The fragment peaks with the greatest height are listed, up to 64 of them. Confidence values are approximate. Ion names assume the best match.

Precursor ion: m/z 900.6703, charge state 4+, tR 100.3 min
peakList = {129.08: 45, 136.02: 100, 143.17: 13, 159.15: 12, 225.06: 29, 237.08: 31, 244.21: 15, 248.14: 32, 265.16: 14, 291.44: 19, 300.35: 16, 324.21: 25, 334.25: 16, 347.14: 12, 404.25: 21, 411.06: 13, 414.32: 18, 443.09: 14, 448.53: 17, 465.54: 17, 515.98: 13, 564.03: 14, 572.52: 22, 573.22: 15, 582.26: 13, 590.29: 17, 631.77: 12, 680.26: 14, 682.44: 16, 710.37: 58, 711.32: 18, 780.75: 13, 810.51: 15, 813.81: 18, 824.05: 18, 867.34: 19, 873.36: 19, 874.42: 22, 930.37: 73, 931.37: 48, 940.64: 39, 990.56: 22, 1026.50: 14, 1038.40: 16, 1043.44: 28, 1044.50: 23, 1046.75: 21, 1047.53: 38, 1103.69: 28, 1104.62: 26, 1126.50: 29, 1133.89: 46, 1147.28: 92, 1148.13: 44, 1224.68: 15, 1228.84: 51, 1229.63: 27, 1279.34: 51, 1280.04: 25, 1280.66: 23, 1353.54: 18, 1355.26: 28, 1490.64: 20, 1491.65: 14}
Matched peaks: y1-H2O at 129.08, immonium Y at 136.02, immonium W at 159.15, b2 at 225.06, y2 at 248.14, b3 at 324.21, y3 at 347.14, y4 at 404.25, b4 at 411.06, b11 2+ or y5-NH3 at 573.22, b6 at 582.26, y5 at 590.29, b7 at 710.37, b7 iso1 at 711.32, y13 2+ at 810.51, b8 at 873.36, b9 at 930.37, b9 iso1 at 931.37, y15 2+ at 940.64, y9 at 1038.40, b10 at 1043.44, b10 iso1 at 1044.50, b19-H2O 2+ or y17 2+ at 1046.75, y18 2+ at 1103.69, b11-H2O at 1126.50, y19 2+ at 1147.28, y20 2+ at 1228.84, y21 2+ at 1279.34, y11 at 1353.54, y23-H2O 2+ at 1355.26, y12 at 1490.64, y12 iso1 at 1491.65
Candidate: SHVSNGQYGITYSINVFLEHEWDDSMWGVTK
Confidence: 0.99
Elemental formula: C162H231N41O51S; Monoisotopic mass: 3598.6463 Da; Precursor error: +1.6 ppm; Explained intensity: 61%; Bond coverage: 20 of 30; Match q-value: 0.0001; Measured neutral mass: 3598.652 Da

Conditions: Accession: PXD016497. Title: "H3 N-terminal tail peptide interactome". Sample source (organism): Xenopus laevis. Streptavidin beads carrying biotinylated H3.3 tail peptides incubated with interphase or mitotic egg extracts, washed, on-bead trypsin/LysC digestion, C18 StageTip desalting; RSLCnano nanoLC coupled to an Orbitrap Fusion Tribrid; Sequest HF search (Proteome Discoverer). Conditions of this sample: material: egg extract; extract: biotinylated H3.3 N-terminal tail peptide pull-down, streptavidin beads. The digesting enzyme was trypsin. The fragments were produced by HCD. MS2 resolution: low (0.5 m/z tolerance).